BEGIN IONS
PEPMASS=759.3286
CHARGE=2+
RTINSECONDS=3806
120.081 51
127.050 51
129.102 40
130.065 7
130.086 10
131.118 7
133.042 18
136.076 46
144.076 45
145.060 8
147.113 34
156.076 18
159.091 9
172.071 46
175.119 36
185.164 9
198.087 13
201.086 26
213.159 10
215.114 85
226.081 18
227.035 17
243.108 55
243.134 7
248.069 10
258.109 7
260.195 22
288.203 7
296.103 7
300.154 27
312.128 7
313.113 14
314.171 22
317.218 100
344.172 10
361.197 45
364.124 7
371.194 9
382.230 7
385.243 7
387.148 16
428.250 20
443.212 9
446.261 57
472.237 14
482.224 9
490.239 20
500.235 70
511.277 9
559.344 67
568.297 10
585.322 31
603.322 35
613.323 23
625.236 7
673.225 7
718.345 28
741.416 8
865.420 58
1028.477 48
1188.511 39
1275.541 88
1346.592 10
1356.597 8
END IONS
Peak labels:
1275.541: y9
215.114: a2
865.420: y6
243.108: b2
120.081: imm F
1028.477: y7
136.076: imm Y
172.071: b1
144.076: a1
361.197: y2
1188.511: y8
175.119: y1
603.322: y4
718.345: y5
490.239: y3
226.081: b2-NH3
133.042: imm C(cam)
313.113: b3-NH3
248.069: int. SC[Carbamidomethyl]
344.172: y2-NH3
159.091: imm W
312.128: b3-H2O
243.134: int. IE
Shortlist:
1. [Carbamidomethyl]-NASC[Carbamidomethyl]YFDIEWR	probable
Mods: carbamidomethylation on the N-terminus and carbamidomethylation on C4
Monoisotopic mass: 1516.6405 Da
Mass error: +1.4 ppm
Cleavages seen: 10 of 10
Species: Homo sapiens

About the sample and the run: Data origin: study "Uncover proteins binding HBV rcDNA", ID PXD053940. The sample analysed here came from Homo sapiens. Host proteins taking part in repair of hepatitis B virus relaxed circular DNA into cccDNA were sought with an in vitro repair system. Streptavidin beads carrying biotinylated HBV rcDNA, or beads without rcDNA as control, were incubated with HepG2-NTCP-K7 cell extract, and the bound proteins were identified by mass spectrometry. Protease for the digest: trypsin. Note that the data were acquired on Orbitrap Exploris 480 with HCD fragmentation.